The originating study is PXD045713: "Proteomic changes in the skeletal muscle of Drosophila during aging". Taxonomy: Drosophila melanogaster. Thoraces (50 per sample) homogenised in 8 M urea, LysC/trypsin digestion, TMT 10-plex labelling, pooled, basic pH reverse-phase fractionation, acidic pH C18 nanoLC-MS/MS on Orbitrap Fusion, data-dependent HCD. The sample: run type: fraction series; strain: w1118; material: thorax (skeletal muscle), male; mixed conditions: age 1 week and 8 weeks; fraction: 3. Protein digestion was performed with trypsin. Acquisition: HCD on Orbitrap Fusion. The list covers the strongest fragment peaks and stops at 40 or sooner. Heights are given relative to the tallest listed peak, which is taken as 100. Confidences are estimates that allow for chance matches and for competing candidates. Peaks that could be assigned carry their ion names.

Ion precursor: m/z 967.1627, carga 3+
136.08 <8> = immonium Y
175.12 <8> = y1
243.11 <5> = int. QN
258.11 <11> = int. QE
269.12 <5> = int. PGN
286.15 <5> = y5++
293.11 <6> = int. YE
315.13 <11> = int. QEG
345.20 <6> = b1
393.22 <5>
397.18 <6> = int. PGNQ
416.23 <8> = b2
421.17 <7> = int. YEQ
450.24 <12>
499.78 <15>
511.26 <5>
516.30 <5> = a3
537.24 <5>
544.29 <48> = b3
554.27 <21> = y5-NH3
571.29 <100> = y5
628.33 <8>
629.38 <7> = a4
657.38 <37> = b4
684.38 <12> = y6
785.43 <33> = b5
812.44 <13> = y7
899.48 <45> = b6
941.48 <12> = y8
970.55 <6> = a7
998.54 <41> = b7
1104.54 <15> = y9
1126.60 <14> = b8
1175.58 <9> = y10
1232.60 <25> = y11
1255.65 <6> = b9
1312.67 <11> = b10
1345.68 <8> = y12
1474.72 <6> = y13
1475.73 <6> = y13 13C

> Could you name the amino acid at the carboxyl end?
Residue: arginine (R).

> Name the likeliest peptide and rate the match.
[+229.1629]-DAQIQNVQEGIELGAYEQIPGNQR
Chance of being right: 0.99

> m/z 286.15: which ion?
m/z 286.15 is due to y5++, that is, the last 5 residues (PGNQR), charge 2+.

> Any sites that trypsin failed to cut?
No missed sites.

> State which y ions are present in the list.
y1, y5, y6, y7, y8, y9, y10, y11, y12 and y13.